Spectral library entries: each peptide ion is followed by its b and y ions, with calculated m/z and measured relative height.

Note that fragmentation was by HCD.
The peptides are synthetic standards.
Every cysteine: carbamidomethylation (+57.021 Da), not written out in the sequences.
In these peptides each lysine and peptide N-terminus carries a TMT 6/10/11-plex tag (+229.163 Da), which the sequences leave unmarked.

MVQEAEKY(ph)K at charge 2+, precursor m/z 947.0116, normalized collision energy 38
1. 361.2107|1000 [b1]
2. 460.2791|610 [b2]
3. 717.3802|510 [b4]
4. 588.3377|420 [b3]
5. 376.2757|310 [y1]
6. 917.4600|270 [b6]
7. 788.4174|210 [b5]
8. 619.3054|200 [y2]
9. 976.5633|170 [y3]
10. 1176.6429|140 [y5]
11. 766.9099|130 [y8++]
12. 637.8625|110 [b7++]
13. 1274.7179|90 [b7]
14. 588.8251|70 [y5++]
15. 1305.6855|60 [y6]
16. 1532.8126|60 [y8]
17. 653.3464|40 [y6++]
18. 553.3066|30 [y4++]

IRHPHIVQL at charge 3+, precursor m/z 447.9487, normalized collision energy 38
1. 435.7666|1000 [b5++]
2. 492.3087|280 [b6++]
3. 541.8428|80 [b7++]
4. 132.1019|70 [y1]
5. 318.7108|40 [b3++]
6. 367.2372|30 [b4++]
7. 499.3554|30 [b2]
8. 636.4143|20 [b3]
9. 870.5260|20 [b5]
10. 260.1605|10 [y2]
11. 605.8721|10 [b8++]

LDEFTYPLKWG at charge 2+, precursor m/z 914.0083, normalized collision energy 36
1. 829.5134|1000 [y5]
2. 783.4526|830 [b9++]
3. 458.2812|680 [b2]
4. 835.4399|590 [b5]
5. 998.5032|560 [b6]
6. 587.3238|490 [b3]
7. 619.3765|380 [y3]
8. 343.2543|370 [b1]
9. 734.3922|340 [b4]
10. 992.5767|250 [y6]
11. 1208.6400|180 [b8]
12. 876.4922|160 [b10++]
13. 1369.7354|130 [y9]

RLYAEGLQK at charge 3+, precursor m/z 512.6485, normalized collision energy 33
1. 504.3343|1000 [y2]
2. 431.7528|580 [b5++]
3. 376.2757|560 [y1]
4. 460.2636|420 [b6++]
5. 516.8056|410 [b7++]
6. 674.4398|410 [y4]
7. 580.8349|290 [b8++]
8. 617.4184|120 [y3]
9. 919.5199|120 [b6]
10. 252.6708|110 [y2++]
11. 862.4984|80 [b5]
12. 309.2128|70 [y3++]
13. 803.4824|70 [y5]
14. 1032.6040|70 [b7]
15. 331.7130|60 [b3++]
16. 367.2315|50 [b4++]
17. 193.6393|40 [b1++]
18. 250.1813|40 [b2++]
19. 733.4558|40 [b4]
20. 874.5195|40 [y6]
21. 386.2713|30 [b1]
22. 662.4187|20 [b3]
23. 1037.5829|20 [y7]
24. 1160.6625|20 [b8]

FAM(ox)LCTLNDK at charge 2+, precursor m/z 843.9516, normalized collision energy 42
1. 376.2757|1000 [y1]
2. 377.2386|690 [b1]
3. 448.2757|630 [b2]
4. 605.3456|210 [y3]
5. 491.3027|170 [y2]
6. 718.4297|130 [y4]
7. 819.4774|100 [y5]
8. 979.5080|80 [y6]
9. 595.3112|70 [b3]
10. 1092.5920|40 [y7]
11. 708.3952|20 [b4]
12. 868.4258|20 [b5]

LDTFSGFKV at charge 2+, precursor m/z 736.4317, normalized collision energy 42
1. 458.2812|1000 [b2]
2. 343.2543|580 [b1]
3. 559.3289|320 [b3]
4. 475.3441|300 [y2]
5. 766.4661|240 [y5]
6. 850.4508|210 [b6]
7. 1014.5822|210 [y7]
8. 679.4340|200 [y4]
9. 706.3973|200 [b4]
10. 793.4293|170 [b5]
11. 622.4125|130 [y3]
12. 1129.6091|110 [y8]
13. 997.5192|100 [b7]
14. 913.5345|80 [y6]
15. 677.8922|50 [b8++]

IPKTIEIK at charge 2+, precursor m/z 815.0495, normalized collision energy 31
1. 643.9260|1000 [y7++]
2. 1286.8448|640 [y7]
3. 343.2543|500 [b1]
4. 376.2757|100 [y1]
5. 489.3598|90 [y2]
6. 1140.7393|90 [b6]
7. 1253.8234|50 [b7]
8. 570.8733|40 [b6++]
9. 618.4024|40 [y3]
10. 832.5341|40 [y5]
11. 627.4153|30 [b7++]
12. 731.4865|30 [y4]
13. 1011.6967|30 [b5]
14. 898.6126|20 [b4]
15. 1189.7920|20 [y6]

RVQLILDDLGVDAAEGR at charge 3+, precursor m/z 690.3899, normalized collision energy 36
1. 591.8558|1000 [b8++]
2. 774.3741|470 [y8]
3. 534.3423|450 [b7++]
4. 503.2572|380 [y5]
5. 618.2842|300 [y6]
6. 676.9086|280 [b10++]
7. 420.2869|240 [b5++]
8. 783.9563|230 [b12++]
9. 887.4581|230 [y9]
10. 232.1404|190 [y2]
11. 1002.4850|190 [y10]
12. 1117.5120|160 [y11]
13. 648.3979|150 [b9++]
14. 476.8289|140 [b6++]
15. 1182.7043|140 [b8]
16. 363.7448|130 [b4++]
17. 1230.5961|110 [y12]
18. 717.3526|90 [y7]
19. 726.4824|90 [b4]
20. 839.5665|80 [b5]
21. 175.1190|60 [y1]
22. 307.2028|60 [b3++]
23. 432.2201|60 [y4]
24. 819.4749|50 [b13++]
25. 1352.8099|50 [b10]
26. 485.3397|40 [b2]
27. 1067.6775|40 [b7]
28. 361.1830|30 [y3]
29. 854.9934|30 [b14++]
30. 919.5147|30 [b15++]
31. 386.2713|20 [b1]
32. 613.3983|20 [b3]
33. 952.6505|20 [b6]
34. 1343.6802|20 [y13]
35. 948.0254|10 [b16++]
36. 1295.7885|10 [b9]

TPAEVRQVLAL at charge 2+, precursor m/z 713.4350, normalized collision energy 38
1. 331.2179|1000 [b1]
2. 1095.6521|880 [y10]
3. 628.3503|510 [b4]
4. 798.5196|380 [y7]
5. 612.3691|230 [b9++]
6. 647.8876|230 [b10++]
7. 442.2636|220 [b6++]
8. 727.4188|170 [b5]
9. 555.8271|140 [b8++]
10. 499.3078|110 [b3]
11. 203.1390|100 [y2]
12. 506.2929|100 [b7++]
13. 132.1019|60 [y1]
14. 998.5993|40 [y9]
15. 428.2707|30 [b2]
16. 883.5199|30 [b6]
17. 927.5622|30 [y8]
18. 316.2231|20 [y3]
19. 1110.6469|20 [b8]
20. 1223.7310|20 [b9]

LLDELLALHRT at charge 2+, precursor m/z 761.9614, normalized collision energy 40
1. 343.2543|1000 [b1]
2. 571.3653|960 [b3]
3. 813.4919|870 [b5]
4. 700.4079|820 [b4]
5. 997.6131|710 [b7]
6. 926.5760|630 [b6]
7. 952.5574|570 [y8]
8. 456.3383|320 [b2]
9. 1180.6685|300 [y10]
10. 823.5148|270 [y7]
11. 413.2256|220 [y3]
12. 1067.5844|200 [y9]
13. 1110.6971|190 [b8]
14. 276.1666|170 [y2]
15. 597.3467|160 [y5]
16. 710.4308|130 [y6]
17. 526.3096|120 [y4]
18. 702.4323|110 [b10++]

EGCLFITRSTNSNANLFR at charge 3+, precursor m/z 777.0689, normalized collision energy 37
1. 175.1190|1000 [y1]
2. 836.4174|875 [b5]
3. 689.3490|812 [b4]
4. 947.9676|750 [b15++]
5. 576.2649|562 [b3]
6. 1123.5491|500 [y10]
7. 855.4276|438 [b13++]
8. 949.5015|438 [b6]
9. 821.4265|312 [y7]
10. 359.2128|250 [b1]
11. 877.4708|250 [y15++]
12. 890.9461|250 [b14++]
13. 935.4694|250 [y8]
14. 985.9969|250 [y17++]
15. 1036.5171|250 [y9]
16. 1078.0438|250 [b17++]
17. 620.3515|188 [y5]
18. 734.3944|188 [y6]
19. 1004.5096|188 [b16++]
20. 1050.5492|188 [b7]
21. 322.1874|125 [y2]
22. 603.8287|125 [b8++]
23. 747.3946|125 [y13++]
24. 754.8901|125 [b11++]
25. 798.4061|125 [b12++]
26. 416.2343|62 [b2]
27. 435.2714|62 [y3]
28. 549.3143|62 [y4]
29. 640.3287|62 [y11++]
30. 690.8525|62 [y12++]

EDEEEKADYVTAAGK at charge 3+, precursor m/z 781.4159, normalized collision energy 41
1. 702.8484|1000 [b8++]
2. 474.2397|430 [b2]
3. 433.2972|350 [y2]
4. 676.4191|350 [y5]
5. 504.3343|310 [y3]
6. 575.3714|230 [y4]
7. 732.3250|190 [b4]
8. 784.3801|180 [b9++]
9. 861.3676|180 [b5]
10. 359.2128|170 [b1]
11. 376.2757|170 [y1]
12. 603.2823|160 [b3]
13. 938.5508|150 [y7]
14. 609.8163|100 [b6++]
15. 775.4875|100 [y6]
16. 833.9142|90 [b10++]
17. 645.3349|70 [b7++]
18. 884.4381|50 [b11++]
19. 1053.5778|50 [y8]
20. 1124.6149|50 [y9]
21. 1404.6895|50 [b8]
22. 741.4401|30 [y10++]
23. 805.9614|20 [y11++]
24. 919.9567|20 [b12++]
25. 935.0039|20 [y13++]
26. 1218.6254|20 [b6]
27. 1567.7528|20 [b9]
28. 955.4752|10 [b13++]
29. 983.9860|10 [b14++]
30. 992.5174|10 [y14++]